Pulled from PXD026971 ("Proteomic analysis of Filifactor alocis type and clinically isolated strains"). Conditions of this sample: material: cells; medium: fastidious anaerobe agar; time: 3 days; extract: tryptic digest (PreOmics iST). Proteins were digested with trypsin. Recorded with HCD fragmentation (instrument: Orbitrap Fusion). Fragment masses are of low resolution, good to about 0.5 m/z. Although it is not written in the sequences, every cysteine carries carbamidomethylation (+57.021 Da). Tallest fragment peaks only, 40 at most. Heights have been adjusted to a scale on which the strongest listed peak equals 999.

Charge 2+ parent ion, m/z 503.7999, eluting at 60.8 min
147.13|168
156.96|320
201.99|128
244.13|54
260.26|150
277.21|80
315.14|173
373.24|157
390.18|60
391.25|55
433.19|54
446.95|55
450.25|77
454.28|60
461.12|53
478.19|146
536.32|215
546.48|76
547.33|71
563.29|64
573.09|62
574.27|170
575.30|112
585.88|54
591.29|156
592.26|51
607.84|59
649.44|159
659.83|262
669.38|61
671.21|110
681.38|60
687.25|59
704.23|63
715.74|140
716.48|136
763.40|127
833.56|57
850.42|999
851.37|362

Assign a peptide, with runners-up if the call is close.
GVSNLYLIK
Probability correct: 0.99

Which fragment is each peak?
850.42: y7 | 851.37: y7 M+1 | 156.96: b2 | 536.32: y4 | 147.13: y1 | 649.44: y5 | 373.24: y3 | 260.26: y2 | 763.40: y6 | 454.28: b5-NH3 | 244.13: b3

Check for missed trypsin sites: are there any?
There are none.

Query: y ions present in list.
y1, y2, y3, y4, y5, y6 and y7.

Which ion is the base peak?
That peak, m/z 850.42, is y7: the last 7 residues (SNLYLIK), charge 1+.